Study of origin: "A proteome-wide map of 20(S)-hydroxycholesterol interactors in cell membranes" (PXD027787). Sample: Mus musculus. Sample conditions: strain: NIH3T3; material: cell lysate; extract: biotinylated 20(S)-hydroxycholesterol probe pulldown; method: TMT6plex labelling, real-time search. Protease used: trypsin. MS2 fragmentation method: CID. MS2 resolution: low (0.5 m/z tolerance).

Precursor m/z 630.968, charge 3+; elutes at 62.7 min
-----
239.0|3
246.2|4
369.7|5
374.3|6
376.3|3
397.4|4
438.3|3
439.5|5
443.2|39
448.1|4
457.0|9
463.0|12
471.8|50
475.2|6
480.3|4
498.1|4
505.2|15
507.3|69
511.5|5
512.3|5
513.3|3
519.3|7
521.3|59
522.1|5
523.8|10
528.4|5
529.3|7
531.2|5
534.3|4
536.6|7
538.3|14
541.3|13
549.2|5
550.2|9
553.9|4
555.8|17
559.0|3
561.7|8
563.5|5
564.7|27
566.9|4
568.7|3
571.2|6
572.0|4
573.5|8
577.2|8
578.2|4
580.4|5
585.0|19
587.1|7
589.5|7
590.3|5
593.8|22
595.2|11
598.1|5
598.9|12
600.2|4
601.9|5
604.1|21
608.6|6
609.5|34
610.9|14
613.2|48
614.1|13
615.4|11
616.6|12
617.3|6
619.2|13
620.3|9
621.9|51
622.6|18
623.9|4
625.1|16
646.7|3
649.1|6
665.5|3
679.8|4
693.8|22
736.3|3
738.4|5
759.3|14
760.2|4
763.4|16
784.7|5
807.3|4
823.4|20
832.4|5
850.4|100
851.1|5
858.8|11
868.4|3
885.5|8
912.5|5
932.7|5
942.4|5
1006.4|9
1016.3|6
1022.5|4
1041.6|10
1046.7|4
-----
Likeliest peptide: (tmt)-HLEEM(ox)GVSEEMQAR (prob. 0.99)
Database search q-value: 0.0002 | Source protein: Prostacyclin synthase (Ptgis, O35074) | Protein's organism: Mus musculus
Peaks accounted for: y2 at 246.2, y3 at 374.3, b5++ at 443.2, b6++ at 471.8, b2 at 480.3, y4 at 505.2, b7++ at 521.3, b8-H2O++ at 555.8, b8++ at 564.7, y10++ at 577.2, b3 at 609.5, prec-H2O+++ at 625.1, b10++ at 693.8, b4 at 738.4, b11++ at 759.3, y6 at 763.4, b12++ at 823.4, y7 at 850.4, b13++ at 858.8, b5 at 885.5, b6 at 942.4, y9 at 1006.4, b7 at 1041.6